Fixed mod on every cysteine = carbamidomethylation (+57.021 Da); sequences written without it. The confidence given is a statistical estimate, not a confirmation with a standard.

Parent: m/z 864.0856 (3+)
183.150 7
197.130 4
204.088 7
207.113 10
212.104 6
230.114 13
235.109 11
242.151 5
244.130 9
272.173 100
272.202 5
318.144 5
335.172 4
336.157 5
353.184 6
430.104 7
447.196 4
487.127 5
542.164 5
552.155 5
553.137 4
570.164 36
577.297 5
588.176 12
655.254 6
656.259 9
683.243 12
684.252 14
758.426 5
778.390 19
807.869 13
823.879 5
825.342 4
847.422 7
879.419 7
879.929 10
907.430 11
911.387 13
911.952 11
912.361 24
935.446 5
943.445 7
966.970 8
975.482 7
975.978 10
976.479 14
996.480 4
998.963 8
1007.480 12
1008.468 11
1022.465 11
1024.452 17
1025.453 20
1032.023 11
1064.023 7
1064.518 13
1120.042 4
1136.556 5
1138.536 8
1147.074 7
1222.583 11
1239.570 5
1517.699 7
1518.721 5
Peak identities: a2 at 207.113, b2 at 235.109, b3-H2O at 318.144, b3 at 336.157, b4-NH3 at 447.196, b5 at 577.297, y6 at 758.426, y14-CH4SO++ at 847.422, y14++ at 879.419, y14++ isotope at 879.929, y15++ at 943.445, y16-CH4SO++ at 975.482, y16-CH4SO++ isotope at 975.978, y16-CH4SO++ 2nd isotope at 976.479, y16-NH3++ at 998.963, y16++ at 1007.480, y17-CH4SO++ at 1032.023, y17++ at 1064.023, y17++ isotope at 1064.518
Proposed peptides: {"YATQLQQLQEM(ox)GFYDRAENIR": "90%"}
Mods: oxidation on M11
Precursor error: +2.6 ppm
Matched intensity: 24%
Bonds covered: 7 of 20
Precursor neutral mass: 2589.235 Da

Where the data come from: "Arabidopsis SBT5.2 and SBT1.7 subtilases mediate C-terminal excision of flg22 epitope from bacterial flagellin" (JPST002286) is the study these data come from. Sample details: organism: Arabidopsis thaliana; strain: Columbia; material: submerged culture medium; genotype: wild type; medium: B5 liquid medium with 1% sucrose; extract: Lys-C/trypsin digest. Protein cleavage by trypsin. Precursors were fragmented using HCD; instrument: Q Exactive.